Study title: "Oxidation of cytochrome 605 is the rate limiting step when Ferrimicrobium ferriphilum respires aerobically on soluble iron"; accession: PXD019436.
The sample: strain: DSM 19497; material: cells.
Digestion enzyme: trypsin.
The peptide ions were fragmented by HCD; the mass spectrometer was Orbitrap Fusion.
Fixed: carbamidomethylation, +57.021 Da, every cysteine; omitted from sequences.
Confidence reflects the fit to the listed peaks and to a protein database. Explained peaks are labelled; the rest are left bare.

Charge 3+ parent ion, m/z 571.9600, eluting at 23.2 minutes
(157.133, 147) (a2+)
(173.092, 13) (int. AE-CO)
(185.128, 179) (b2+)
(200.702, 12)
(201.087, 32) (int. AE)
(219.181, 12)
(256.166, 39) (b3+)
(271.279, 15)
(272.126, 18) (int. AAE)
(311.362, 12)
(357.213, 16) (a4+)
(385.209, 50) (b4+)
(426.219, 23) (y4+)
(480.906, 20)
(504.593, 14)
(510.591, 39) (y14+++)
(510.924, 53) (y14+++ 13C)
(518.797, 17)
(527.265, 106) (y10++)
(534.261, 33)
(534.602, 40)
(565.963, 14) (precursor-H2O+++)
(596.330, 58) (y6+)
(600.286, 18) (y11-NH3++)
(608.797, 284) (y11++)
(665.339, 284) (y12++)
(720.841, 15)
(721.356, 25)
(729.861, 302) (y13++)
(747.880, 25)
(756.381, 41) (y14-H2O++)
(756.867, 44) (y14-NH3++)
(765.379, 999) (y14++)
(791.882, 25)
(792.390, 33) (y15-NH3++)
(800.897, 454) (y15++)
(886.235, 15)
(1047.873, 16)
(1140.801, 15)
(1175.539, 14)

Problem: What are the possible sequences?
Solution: LAAEIYGREDGLGHGR 99%